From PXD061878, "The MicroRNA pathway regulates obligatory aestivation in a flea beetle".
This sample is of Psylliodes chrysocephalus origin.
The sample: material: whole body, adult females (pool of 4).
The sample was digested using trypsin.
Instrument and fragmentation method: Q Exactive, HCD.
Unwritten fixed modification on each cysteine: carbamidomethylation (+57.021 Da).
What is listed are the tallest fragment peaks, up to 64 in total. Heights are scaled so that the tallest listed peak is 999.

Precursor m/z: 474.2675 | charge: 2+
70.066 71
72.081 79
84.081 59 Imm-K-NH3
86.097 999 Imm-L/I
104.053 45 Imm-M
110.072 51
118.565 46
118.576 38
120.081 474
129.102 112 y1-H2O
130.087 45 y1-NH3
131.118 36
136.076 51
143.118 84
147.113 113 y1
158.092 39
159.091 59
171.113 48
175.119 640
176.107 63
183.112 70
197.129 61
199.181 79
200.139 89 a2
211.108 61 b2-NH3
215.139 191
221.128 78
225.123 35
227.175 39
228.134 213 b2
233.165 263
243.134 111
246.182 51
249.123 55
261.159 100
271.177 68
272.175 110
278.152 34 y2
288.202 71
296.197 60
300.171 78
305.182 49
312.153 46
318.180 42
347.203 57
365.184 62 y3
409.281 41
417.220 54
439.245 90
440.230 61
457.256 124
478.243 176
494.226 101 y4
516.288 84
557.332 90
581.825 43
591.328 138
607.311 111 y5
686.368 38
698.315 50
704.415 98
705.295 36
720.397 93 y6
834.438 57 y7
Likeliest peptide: LNIIESMK [very strong]
Modified residues: none
Chemical formula: C41H74N10O13S
Calculated monoisotopic mass: 946.5158 Da
Error: +4.9 ppm
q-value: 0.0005
Protein: EGF-like domain-containing protein (PSYICH_LOCUS15298, A0A9P0GMN0)
Species: Psylliodes chrysocephalus
Measured neutral mass: 946.520 Da